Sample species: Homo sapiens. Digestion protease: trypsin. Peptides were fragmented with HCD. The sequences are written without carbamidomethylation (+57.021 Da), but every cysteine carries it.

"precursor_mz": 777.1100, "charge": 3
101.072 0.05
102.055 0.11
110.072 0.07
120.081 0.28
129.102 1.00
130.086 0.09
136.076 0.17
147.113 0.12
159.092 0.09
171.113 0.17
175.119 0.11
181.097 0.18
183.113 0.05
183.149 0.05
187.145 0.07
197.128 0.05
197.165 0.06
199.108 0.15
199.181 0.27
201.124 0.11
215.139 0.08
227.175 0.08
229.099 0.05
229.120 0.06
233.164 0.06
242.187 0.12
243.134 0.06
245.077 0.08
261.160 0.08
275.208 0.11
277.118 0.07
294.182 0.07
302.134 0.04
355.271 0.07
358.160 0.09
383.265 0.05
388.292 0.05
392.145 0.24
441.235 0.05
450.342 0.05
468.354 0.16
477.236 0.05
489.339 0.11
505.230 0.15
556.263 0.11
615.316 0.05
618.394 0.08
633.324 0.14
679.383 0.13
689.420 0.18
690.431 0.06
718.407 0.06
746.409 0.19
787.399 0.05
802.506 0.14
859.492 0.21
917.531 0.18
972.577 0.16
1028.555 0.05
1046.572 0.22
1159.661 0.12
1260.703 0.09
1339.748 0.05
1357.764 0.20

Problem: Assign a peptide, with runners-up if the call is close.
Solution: LIKIFEDIPTLEDLAETLKK, probability 90%

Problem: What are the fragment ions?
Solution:
102.055  immonium E
120.081  immonium F
129.102  y1-H2O
130.086  y1-NH3
147.113  y1
171.113  int PT-CO
181.097  int PT-H2O
187.145  int TL-CO
197.128  int TL-H2O
199.108  int PT
199.181  a2
201.124  int DI-CO
215.139  int TL
227.175  b2
229.120  int DI
233.164  int IF-CO
242.187  int IK
243.134  int LE
245.077  int ED
261.160  int IF
275.208  y2
277.118  int FE
302.134  int AET
355.271  b3
358.160  int EDI
388.292  y3
392.145  int FED
441.235  int PTLE
450.342  b4-H2O
468.354  b4
489.339  y4
505.230  int IFED
556.263  int PTLED
679.383  y12^2
689.420  y6
802.506  y7
859.492  b7
917.531  y8
972.577  b8
1028.555  y9-H2O
1046.572  y9
1159.661  y10
1260.703  y11
1339.748  y12-H2O
1357.764  y12

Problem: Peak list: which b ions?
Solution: b2, b3, b4, b7 and b8.

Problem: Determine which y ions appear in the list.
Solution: y1, y2, y3, y4, y6, y7, y8, y9, y10, y11 and y12.

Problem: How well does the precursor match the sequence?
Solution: Theoretical m/z = 777.1137, thus error = -4.7 ppm.

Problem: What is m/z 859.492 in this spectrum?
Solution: mz=859.492; ion=b7; description=the first 7 residues (LIKIFED), charge 1+